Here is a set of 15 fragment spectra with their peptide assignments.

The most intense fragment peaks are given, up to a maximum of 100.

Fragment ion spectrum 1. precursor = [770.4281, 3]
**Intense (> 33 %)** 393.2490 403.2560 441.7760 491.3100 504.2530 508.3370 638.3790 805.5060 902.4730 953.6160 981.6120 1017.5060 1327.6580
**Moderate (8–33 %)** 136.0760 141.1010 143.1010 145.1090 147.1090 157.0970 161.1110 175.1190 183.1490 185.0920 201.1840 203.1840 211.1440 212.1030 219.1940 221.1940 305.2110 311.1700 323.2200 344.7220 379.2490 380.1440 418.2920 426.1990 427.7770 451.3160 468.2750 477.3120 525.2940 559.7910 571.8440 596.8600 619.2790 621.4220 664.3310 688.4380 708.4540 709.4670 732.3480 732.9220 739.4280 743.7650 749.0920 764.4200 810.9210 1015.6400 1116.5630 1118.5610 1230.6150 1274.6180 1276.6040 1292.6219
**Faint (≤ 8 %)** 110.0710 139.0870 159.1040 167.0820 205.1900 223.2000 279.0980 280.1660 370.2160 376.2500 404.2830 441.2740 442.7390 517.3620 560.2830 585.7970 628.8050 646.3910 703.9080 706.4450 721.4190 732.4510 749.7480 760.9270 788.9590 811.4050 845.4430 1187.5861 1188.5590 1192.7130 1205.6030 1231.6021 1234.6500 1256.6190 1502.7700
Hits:
1) [iTRAQ8plex]-RVQPPVPNVDGLLDGGASGR with an M+1 precursor (confidence 99%)
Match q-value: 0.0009; Residues the ladder does not order: R1-Q3, G15-G19
Interpreted peaks:
175.12,y1
504.25,y6
619.28,y7
845.44,y9
902.47,y10
1017.51,y11
1116.56,y12
1230.62,y13
1327.66,y14
664.33,y14^2
810.92,y17^2
688.44,b3
344.72,b3^2
393.25,b4^2
441.78,b5^2
981.61,b6
491.31,b6^2
1192.71,b8
596.86,b8^2
646.39,b9^2
703.91,b10^2
788.96,b12^2
442.74,y10-H2O^2
953.62,a6
764.42,p-NH3^3
311.17,internal VPN
426.20,internal PNVD
305.21,intact tag

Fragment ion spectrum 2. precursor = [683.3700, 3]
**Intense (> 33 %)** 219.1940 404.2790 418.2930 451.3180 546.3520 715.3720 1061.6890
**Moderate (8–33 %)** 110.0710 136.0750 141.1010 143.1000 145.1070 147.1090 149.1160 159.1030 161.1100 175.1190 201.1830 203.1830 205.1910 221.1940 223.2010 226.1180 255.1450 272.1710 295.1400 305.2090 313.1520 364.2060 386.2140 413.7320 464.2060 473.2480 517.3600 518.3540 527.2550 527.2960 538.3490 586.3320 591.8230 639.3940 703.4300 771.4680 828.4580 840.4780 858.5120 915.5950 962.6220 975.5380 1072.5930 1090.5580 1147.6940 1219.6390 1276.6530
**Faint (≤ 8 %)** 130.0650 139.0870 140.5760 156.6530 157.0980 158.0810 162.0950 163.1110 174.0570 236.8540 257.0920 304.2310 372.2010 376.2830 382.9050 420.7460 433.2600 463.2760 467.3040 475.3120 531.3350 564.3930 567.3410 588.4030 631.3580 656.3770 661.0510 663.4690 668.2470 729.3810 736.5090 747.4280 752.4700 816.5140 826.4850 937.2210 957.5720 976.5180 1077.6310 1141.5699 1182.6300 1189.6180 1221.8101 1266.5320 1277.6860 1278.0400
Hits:
1) [iTRAQ8plex]-LQPQSVDFLEISNPR with an M+1 precursor (confidence 99%)
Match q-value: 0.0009; Residues the ladder does not order: P3-Q4
Interpreted peaks:
175.12,y1
272.17,y2
386.21,y3
473.25,y4
586.33,y5
715.37,y6
828.46,y7
975.54,y8
1090.56,y9
1189.62,y10
1276.65,y11
418.29,b1
546.35,b2
771.47,b4
858.51,b5
957.57,b6
1072.59,b7
255.15,y2-NH3
840.48,b5-H2O
518.35,a2
295.14,internal PQS-H2O
313.15,internal PQS

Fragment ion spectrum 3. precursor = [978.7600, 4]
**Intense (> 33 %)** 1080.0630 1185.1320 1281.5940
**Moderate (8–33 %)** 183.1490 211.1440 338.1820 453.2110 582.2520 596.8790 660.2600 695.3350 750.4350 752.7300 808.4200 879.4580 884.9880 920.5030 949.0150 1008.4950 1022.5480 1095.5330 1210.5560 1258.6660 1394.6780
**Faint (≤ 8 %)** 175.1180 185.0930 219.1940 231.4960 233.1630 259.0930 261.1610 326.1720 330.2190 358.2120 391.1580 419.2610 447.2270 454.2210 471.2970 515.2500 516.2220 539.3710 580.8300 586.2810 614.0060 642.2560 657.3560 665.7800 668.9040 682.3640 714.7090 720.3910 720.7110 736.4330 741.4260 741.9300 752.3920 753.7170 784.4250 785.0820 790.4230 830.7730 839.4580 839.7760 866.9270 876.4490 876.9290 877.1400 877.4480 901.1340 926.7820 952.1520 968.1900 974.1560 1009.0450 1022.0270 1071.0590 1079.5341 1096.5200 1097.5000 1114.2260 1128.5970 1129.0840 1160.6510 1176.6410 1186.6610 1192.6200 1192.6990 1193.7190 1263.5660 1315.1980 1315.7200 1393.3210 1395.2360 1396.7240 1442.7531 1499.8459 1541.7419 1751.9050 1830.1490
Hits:
1) [iTRAQ8plex]-NK[iTRAQ8plex]LLDGSYPGDAGFDPLFLADSQ[Deamidated]ALLEDYR with an M+2 precursor (confidence 90%)
Residues the ladder does not order: K2-L4, G6-S7, P9-D11
Interpreted peaks:
175.12,y1
338.18,y2
453.21,y3
582.25,y4
695.34,y5
808.42,y6
879.46,y7
1008.50,y8
1095.53,y9
1210.56,y10
1281.59,y11
1394.68,y12
1541.74,y13
1751.91,y15
876.45,y15^2
419.26,b1
539.37,b4^2
596.88,b5^2
668.90,b7^2
1499.85,b8
750.44,b8^2
884.99,b11^2
920.50,b12^2
949.02,b13^2
1022.55,b14^2
1080.06,b15^2
1128.60,b16^2
1185.13,b17^2
1258.67,b18^2
1315.20,b19^2
1263.57,y11-H2O
741.43,b8-H2O^2
741.93,b8-NH3^2
1071.06,b15-H2O^2
1442.75,b22-H2O^2
183.15,internal PL-CO
211.14,internal PL
233.16,internal LF-CO
261.16,internal LF
326.17,internal DPL
358.21,internal PLF
391.16,internal DAGF
471.30,internal PLFL
657.36,internal PLFLAD

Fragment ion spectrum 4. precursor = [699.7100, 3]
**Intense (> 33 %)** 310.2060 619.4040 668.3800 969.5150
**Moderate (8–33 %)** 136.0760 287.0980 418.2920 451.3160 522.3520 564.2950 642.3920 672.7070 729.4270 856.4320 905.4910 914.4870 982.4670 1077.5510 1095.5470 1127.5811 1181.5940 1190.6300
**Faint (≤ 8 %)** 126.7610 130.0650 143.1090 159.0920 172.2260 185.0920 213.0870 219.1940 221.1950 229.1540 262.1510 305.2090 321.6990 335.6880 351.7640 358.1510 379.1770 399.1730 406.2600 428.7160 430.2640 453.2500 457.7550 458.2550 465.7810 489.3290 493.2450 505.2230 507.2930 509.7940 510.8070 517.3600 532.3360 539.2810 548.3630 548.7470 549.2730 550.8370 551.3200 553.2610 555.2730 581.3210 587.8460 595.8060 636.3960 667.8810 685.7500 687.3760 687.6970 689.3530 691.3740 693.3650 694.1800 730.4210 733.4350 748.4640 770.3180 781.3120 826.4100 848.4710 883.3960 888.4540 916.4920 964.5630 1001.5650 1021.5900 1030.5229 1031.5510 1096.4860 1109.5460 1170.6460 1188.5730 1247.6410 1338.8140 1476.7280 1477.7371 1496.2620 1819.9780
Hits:
1) [iTRAQ8plex]-TTYADLPDWSPALVSR with an M+1 precursor (confidence 99%)
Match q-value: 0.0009; Residues the ladder does not order: T2-D5, P11-V14, S15-R16
Interpreted peaks:
262.15,y2
642.39,y6
321.70,y6^2
729.43,y7
458.26,y8^2
1030.52,y9
1127.58,y10
564.30,y10^2
406.26,b1
856.43,b5
969.52,b6
1181.59,b8
693.37,p-H2O^3
136.08,Y immonium
159.09,W immonium

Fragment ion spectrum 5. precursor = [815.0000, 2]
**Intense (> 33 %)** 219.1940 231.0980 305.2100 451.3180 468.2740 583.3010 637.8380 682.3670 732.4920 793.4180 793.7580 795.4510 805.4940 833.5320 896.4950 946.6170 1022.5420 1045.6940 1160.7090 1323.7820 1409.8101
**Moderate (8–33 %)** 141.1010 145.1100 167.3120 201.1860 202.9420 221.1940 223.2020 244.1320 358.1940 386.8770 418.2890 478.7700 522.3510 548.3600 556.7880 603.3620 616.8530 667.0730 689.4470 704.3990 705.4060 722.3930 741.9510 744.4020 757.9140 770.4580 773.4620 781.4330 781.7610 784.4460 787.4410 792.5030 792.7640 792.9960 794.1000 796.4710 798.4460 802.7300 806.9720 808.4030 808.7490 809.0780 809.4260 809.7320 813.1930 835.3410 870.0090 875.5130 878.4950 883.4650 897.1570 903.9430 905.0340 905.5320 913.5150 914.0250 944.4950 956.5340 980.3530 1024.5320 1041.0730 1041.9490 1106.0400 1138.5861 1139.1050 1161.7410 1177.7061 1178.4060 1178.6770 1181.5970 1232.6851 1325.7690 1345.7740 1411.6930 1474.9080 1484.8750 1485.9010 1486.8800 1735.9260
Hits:
1) [iTRAQ8plex]-YDVLTPLAK[iTRAQ8plex] with an M+1 precursor (confidence 99%)
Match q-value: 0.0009; Residues the ladder does not order: P6-L7
Interpreted peaks:
451.32,y1
522.35,y2
732.49,y4
833.53,y5
946.62,y6
1045.69,y7
1160.71,y8
468.27,b1
583.30,b2
682.37,b3
795.45,b4
896.50,b5
878.50,b5-H2O
805.49,p-H2O^2
305.21,intact tag

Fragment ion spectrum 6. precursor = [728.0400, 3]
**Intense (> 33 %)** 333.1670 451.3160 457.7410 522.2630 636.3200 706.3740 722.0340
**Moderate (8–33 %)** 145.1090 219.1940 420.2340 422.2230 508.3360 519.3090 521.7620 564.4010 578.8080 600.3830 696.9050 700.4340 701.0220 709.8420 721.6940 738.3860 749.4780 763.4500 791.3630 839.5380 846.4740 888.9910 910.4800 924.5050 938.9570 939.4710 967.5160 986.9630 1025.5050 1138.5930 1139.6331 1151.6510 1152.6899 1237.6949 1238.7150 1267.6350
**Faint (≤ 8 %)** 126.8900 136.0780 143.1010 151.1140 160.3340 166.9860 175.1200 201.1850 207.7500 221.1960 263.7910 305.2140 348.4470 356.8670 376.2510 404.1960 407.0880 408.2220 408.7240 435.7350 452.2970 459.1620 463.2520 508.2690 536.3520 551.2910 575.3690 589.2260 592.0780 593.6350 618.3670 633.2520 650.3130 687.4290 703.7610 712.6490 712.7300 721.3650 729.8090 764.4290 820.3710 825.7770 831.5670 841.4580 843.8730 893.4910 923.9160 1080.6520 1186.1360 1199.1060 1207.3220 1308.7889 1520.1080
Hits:
1) [iTRAQ8plex]-TWNHAELDM[Oxidation]YGVGLVR with an M+1 precursor (confidence 99%)
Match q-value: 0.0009; Residues the ladder does not order: T1-N3, G11-V15
Interpreted peaks:
175.12,y1
600.38,y6
763.45,y7
910.48,y8
1025.51,y9
1138.59,y10
1267.64,y11
706.37,b3
422.22,b4^2
457.74,b5^2
522.26,b6^2
578.81,b7^2
636.32,b8^2
709.84,b9^2
791.36,b10^2
721.69,p-H2O^3
722.03,p-NH3^3
136.08,Y immonium
305.21,intact tag

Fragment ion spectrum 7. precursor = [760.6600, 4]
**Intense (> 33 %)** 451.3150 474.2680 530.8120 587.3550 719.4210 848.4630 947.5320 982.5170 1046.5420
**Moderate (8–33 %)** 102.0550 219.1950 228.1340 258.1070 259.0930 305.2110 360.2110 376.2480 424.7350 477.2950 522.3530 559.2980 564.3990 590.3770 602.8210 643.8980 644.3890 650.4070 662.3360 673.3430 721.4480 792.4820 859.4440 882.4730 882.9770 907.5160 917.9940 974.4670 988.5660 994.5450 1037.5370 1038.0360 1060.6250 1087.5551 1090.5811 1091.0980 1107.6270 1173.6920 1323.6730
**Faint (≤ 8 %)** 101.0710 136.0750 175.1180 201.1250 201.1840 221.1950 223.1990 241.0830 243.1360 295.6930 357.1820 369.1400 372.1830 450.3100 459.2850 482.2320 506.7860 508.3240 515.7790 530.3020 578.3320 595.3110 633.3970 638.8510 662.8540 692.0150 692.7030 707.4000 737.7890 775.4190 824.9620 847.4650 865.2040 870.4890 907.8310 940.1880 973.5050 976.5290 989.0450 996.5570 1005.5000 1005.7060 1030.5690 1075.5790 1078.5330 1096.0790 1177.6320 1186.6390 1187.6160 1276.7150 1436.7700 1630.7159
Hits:
1) [iTRAQ8plex]-ATLEEVQEADVLIHVIDVSNPTWR with an M+1 precursor (confidence 99%)
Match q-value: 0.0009; Residues the ladder does not order: V18-S19, P21-W23
Interpreted peaks:
175.12,y1
559.30,y4
673.34,y5
859.44,y7
974.47,y8
1087.56,y9
1186.64,y10
1323.67,y11
662.34,y11^2
1436.77,y12
775.42,y13^2
824.96,y14^2
882.47,y15^2
917.99,y16^2
982.52,y17^2
1046.54,y18^2
1096.08,y19^2
376.25,b1
477.30,b2
590.38,b3
719.42,b4
848.46,b5
947.53,b6
1075.58,b7
976.53,b15^2
1090.58,b17^2
372.18,y6-NH3^2
973.51,y17-H2O^2
1037.54,y18-H2O^2
1038.04,y18-NH3^2
459.29,b2-H2O
1187.62,b8-NH3
228.13,internal VQ
241.08,internal EE-H2O
258.11,internal QE
259.09,internal EE
101.07,Q immonium
102.06,E immonium
305.21,intact tag
882.98,y15^2 iso1

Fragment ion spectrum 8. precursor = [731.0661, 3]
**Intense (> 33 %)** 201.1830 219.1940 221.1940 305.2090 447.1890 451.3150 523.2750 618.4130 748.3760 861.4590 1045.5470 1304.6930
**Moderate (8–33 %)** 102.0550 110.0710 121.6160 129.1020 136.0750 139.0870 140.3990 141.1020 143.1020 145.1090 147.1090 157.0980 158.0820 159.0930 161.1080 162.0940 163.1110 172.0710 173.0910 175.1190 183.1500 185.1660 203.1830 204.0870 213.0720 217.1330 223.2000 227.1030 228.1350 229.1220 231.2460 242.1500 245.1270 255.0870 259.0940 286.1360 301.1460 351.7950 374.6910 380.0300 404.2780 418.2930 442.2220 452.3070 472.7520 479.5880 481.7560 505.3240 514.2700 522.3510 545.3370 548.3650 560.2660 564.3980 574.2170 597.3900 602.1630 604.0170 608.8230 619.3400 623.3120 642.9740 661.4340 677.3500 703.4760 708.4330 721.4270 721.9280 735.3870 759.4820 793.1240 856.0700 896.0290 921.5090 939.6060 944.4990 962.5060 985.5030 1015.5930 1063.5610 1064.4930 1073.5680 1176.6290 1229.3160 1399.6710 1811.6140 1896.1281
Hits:
1) [iTRAQ8plex]-GEGAEITTIQPLPFSDLV (confidence 90%)
Residues the ladder does not order: G1-A4, P11-L12, P13-V18
Interpreted peaks:
677.35,y6
619.34,b4
748.38,b5
861.46,b6
962.51,b7
1063.56,b8
1176.63,b9
1304.69,b10
944.50,b7-H2O
1045.55,b8-H2O
102.06,E immonium
305.21,intact tag

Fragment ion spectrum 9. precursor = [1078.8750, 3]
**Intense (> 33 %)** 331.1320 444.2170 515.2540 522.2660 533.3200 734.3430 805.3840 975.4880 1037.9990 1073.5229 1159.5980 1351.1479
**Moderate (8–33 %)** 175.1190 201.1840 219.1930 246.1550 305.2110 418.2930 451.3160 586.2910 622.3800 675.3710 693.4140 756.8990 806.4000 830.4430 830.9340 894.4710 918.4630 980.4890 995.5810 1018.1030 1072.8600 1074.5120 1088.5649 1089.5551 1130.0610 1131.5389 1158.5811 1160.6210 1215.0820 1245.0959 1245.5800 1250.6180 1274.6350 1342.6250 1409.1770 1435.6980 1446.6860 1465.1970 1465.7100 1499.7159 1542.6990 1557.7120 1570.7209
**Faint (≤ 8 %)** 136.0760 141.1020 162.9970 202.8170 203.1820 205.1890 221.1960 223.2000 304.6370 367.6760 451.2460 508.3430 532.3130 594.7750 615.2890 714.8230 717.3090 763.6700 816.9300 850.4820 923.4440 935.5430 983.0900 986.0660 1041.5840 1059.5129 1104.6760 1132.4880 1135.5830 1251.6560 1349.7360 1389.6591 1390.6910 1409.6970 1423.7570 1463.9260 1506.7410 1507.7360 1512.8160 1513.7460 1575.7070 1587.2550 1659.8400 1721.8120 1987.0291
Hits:
1) [iTRAQ8plex]-LDPDRLYATYFQGDDALGLAPDFEAR with an M+1 precursor (confidence 99%)
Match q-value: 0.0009; Residues the ladder does not order: P3-D4, R5-T9, P21-D22, F23-E24
Interpreted peaks:
175.12,y1
246.16,y2
522.27,y4
734.34,y6
367.68,y6^2
805.38,y7
918.46,y8
975.49,y9
1088.56,y10
1159.60,y11
1274.64,y12
1389.66,y13
1446.69,y14
1721.81,y16
1245.10,y22^2
1351.15,y24^2
418.29,b1
533.32,b2
1349.74,b9
675.37,b9^2
1512.82,b10
756.90,b10^2
1659.84,b11
830.44,b11^2
894.47,b12^2
980.49,b14^2
1038.00,b15^2
1073.52,b16^2
1130.06,b17^2
1158.58,b18^2
1250.62,b20^2
717.31,y6-NH3
1557.71,y15-NH3
1342.63,y24-NH3^2
1160.62,b7-NH3
1072.86,p-NH3^3
136.08,Y immonium
305.21,intact tag

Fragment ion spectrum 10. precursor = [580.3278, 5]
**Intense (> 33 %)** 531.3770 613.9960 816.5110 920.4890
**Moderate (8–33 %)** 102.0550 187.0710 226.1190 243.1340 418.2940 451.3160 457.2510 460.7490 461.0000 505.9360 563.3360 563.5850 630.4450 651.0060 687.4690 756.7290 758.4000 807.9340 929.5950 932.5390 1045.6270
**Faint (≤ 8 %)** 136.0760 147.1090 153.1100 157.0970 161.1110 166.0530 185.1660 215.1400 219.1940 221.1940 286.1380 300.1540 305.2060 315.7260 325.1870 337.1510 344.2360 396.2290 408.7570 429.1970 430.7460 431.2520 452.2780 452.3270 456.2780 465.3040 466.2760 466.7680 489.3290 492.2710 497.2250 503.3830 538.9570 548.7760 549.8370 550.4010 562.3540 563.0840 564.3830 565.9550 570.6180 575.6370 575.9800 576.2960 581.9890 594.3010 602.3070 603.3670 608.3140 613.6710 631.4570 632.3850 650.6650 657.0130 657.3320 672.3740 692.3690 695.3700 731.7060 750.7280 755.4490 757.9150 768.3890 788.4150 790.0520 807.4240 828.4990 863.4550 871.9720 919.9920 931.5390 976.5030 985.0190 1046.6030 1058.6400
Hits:
1) [iTRAQ8plex]-LLVGEIEPQVGDVW[Dioxidation]K[iTRAQ8plex]HPNAR (confidence 85%)
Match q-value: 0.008; Residues the ladder does not order: G11-D12, V13-K15, P17-R20
Interpreted peaks:
457.25,y4
594.30,y5
672.37,y8^2
758.40,y10^2
505.94,y10^3
807.93,y11^2
538.96,y11^3
871.97,y12^2
920.49,y13^2
614.00,y13^3
985.02,y14^2
657.01,y14^3
756.73,y17^3
418.29,b1
531.38,b2
630.45,b3
687.47,b4
816.51,b5
929.60,b6
1058.64,b7
863.46,y12-NH3^2
976.50,y14-NH3^2
503.38,a2
157.10,internal VG
187.07,internal GE
215.14,internal EI-CO
226.12,internal PQ
243.13,internal EI
286.14,internal VGE
300.15,internal GEI
325.19,internal PQV
429.20,internal GEIE
102.06,E immonium

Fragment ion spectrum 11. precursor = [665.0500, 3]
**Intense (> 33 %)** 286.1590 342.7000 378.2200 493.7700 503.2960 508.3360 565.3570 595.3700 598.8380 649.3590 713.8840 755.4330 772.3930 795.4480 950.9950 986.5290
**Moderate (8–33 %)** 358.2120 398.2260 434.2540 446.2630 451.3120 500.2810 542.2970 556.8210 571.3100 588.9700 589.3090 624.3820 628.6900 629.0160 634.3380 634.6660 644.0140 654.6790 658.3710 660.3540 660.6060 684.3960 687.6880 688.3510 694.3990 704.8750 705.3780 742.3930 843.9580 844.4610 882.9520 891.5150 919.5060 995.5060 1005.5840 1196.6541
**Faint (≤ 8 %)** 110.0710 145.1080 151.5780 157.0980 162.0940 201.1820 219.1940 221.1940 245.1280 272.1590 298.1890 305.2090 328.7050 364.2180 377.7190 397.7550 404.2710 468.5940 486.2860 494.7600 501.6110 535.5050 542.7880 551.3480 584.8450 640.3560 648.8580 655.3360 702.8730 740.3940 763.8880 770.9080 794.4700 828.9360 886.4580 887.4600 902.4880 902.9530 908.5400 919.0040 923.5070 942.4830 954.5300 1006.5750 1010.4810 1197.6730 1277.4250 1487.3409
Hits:
1) [iTRAQ8plex]-RGFSSFPITEGGK[iTRAQ8plex] with an M+2 precursor (confidence 99%)
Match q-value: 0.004; Residues the ladder does not order: R1-F6
Interpreted peaks:
451.31,y1
508.34,y2
565.36,y3
694.40,y4
795.45,y5
398.23,y5^2
908.54,y6
1005.58,y7
503.30,y7^2
986.53,b6
493.77,b6^2
542.30,b7^2
1196.65,b8
598.84,b8^2
649.36,b9^2
713.88,b10^2
742.39,b11^2
770.91,b12^2
891.52,y6-NH3
446.26,y6-NH3^2
640.36,b9-H2O^2
704.88,b10-H2O^2
705.38,b10-NH3^2
658.37,p-H2O^3
358.21,internal FPI
305.21,intact tag

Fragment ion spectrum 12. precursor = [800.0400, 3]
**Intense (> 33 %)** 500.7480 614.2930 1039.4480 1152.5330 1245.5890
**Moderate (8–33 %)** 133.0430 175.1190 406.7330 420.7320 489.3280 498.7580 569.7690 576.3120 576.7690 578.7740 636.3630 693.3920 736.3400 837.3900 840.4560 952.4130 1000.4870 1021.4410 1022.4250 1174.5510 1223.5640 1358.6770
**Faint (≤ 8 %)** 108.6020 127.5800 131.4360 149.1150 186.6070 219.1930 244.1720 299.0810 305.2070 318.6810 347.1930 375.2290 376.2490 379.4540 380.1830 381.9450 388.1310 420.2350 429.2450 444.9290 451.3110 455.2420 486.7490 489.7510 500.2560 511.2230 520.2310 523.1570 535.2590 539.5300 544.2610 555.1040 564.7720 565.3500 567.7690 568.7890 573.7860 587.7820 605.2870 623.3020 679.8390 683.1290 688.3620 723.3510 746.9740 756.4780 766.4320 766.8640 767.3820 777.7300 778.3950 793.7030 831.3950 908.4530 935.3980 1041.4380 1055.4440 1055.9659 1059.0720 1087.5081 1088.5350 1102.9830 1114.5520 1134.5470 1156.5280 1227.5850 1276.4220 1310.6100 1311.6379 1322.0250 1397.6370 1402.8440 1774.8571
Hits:
1) [iTRAQ8plex]-AIM[Oxidation]GFC[Carbamidomethyl]SSAISDTC[Carbamidomethyl]SNSIR with an M+1 precursor (confidence 99%)
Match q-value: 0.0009; Residues the ladder does not order: S15-N16, S17-I18
Interpreted peaks:
175.12,y1
375.23,y3
576.31,y5
736.34,y6
837.39,y7
952.41,y8
1039.45,y9
520.23,y9^2
1152.53,y10
576.77,y10^2
1223.56,y11
1310.61,y12
1397.64,y13
376.25,b1
489.33,b2
636.36,b3
693.39,b4
840.46,b5
1000.49,b6
1087.51,b7
1174.55,b8
1245.59,b9
1358.68,b10
935.40,y8-NH3
1021.44,y9-H2O
1022.43,y9-NH3
511.22,y9-H2O^2
567.77,y10-H2O^2
1156.53,b8-H2O
1227.59,b9-H2O
793.70,p-H2O^3
133.04,C(cam) immonium

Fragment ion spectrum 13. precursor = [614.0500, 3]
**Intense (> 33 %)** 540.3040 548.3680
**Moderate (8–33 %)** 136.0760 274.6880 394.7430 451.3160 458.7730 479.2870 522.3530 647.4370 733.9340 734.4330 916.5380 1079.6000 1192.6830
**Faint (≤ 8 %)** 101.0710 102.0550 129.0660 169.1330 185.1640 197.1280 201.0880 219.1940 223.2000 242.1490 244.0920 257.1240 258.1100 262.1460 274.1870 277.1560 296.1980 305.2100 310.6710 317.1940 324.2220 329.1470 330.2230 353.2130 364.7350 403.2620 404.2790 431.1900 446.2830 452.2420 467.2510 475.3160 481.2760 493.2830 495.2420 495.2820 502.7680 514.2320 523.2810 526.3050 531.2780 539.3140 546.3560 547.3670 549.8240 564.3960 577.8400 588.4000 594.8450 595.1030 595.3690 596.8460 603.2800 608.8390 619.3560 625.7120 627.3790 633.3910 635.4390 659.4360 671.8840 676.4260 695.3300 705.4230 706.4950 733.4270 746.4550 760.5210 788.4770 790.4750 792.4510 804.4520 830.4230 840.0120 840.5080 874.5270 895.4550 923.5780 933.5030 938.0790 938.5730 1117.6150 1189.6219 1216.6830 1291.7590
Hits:
1) [iTRAQ8plex]-VAIAEQYLVPK[iTRAQ8plex] with an M+1 precursor (confidence 99%)
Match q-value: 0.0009; Residues the ladder does not order: none
Interpreted peaks:
451.32,y1
548.37,y2
274.69,y2^2
647.44,y3
324.22,y3^2
760.52,y4
923.58,y5
479.29,y10^3
404.28,b1
475.32,b2
588.40,b3
659.44,b4
788.48,b5
916.54,b6
1079.60,b7
1192.68,b8
1291.76,b9
169.13,internal VP-CO
197.13,internal VP
201.09,internal AE
277.16,internal YL
329.15,internal AEQ
101.07,Q immonium
102.06,E immonium
136.08,Y immonium
305.21,intact tag

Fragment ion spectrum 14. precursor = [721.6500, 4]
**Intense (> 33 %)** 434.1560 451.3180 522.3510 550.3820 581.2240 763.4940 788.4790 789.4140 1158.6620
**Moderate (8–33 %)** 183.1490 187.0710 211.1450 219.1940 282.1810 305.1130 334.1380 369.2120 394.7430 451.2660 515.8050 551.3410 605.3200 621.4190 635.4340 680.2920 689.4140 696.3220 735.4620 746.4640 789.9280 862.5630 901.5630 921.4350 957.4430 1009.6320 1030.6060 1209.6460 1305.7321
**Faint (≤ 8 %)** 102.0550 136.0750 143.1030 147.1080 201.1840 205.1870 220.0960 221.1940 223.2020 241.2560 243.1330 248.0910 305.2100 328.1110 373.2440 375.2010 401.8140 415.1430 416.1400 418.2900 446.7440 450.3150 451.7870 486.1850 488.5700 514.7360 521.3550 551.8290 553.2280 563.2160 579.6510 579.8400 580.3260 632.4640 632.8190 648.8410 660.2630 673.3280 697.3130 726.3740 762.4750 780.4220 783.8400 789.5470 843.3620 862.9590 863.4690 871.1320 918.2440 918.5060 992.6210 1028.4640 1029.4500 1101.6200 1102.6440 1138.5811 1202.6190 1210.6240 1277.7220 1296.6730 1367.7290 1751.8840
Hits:
1) [iTRAQ8plex]-LGVDVIEAGFPIASPDDFNAVK[iTRAQ8plex] with an M+1 precursor (confidence 99%)
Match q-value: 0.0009; Residues the ladder does not order: G2-D4, A8-G9, P11-I12, P15-F18
Interpreted peaks:
451.32,y1
550.38,y2
621.42,y3
735.46,y4
1209.65,y8
605.32,y8^2
1296.67,y9
648.84,y9^2
1367.73,y10
789.41,y12^2
862.96,y13^2
418.29,b1
689.41,b4
788.48,b5
901.56,b6
1030.61,b7
1158.66,b9
1305.73,b10
780.42,y12-H2O^2
282.18,internal PIA
328.11,internal PDD
369.21,internal PIAS
415.14,internal SPDD
660.26,internal PDDFNA
102.06,E immonium
305.21,intact tag

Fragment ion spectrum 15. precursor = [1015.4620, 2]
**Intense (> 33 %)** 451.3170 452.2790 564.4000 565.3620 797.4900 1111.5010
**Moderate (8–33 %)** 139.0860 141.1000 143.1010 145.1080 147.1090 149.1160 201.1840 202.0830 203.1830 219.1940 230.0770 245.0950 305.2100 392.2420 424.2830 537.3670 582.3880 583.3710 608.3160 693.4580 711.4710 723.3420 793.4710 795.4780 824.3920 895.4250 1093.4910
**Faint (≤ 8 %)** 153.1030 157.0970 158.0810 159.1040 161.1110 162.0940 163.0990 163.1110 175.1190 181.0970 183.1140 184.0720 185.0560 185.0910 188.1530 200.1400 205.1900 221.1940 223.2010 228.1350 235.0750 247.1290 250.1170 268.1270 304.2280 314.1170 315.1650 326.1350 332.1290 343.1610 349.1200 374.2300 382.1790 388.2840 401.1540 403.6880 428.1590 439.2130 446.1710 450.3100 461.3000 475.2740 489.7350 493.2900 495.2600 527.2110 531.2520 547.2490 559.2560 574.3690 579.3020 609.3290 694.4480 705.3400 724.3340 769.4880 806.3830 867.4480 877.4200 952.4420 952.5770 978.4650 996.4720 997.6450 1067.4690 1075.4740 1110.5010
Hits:
1) [iTRAQ8plex]-STN[Deamidated]DTATDPM[Oxidation]SNLNDL (confidence 90%)
2) [iTRAQ8plex]-STN[Deamidated]DTATDP[Oxidation]MSNLNDL (confidence 5%)
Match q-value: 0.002; Residues the ladder does not order: P9-N14, D15-L16
Interpreted peaks for the first candidate:
247.13,y2
392.24,b1
493.29,b2
608.32,b3
723.34,b4
824.39,b5
895.43,b6
996.47,b7
1111.50,b8
343.16,y3-H2O
475.27,b2-H2O
806.38,b5-H2O
877.42,b6-H2O
978.47,b7-H2O
1093.49,b8-H2O
305.21,intact tag

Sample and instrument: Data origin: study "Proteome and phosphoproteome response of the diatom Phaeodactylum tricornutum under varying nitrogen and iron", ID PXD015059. The sample originates from Phaeodactylum tricornutum. Peptides were produced with trypsin as the protease. The data come from LTQ Orbitrap Velos.